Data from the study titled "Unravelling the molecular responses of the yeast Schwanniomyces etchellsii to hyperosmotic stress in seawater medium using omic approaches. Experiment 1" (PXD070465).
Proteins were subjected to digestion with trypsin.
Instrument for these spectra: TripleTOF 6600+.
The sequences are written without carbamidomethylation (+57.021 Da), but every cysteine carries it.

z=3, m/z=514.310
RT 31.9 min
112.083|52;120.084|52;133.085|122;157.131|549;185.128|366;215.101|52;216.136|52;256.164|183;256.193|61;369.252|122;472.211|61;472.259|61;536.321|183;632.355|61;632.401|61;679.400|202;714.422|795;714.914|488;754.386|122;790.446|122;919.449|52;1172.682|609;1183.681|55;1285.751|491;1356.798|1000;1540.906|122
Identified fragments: 536.321 -> y9 2+; 1172.682 -> y10 +T; 1285.751 -> y11 +L; 1356.798 -> y12 +A; 714.422 -> y13 2+ +A; 185.128 -> b2 +LA; 256.164 -> b3 +A; 369.252 -> b4 +L; 157.131 -> a2
Best candidate: LAALTELIQSAVRR (0.90)
Modified residues: none
Calculated monoisotopic mass: 1539.9097 Da
Matched intensity: 70%
Bond coverage: 5 of 13
Order not fixed by the main ion series: E6-R14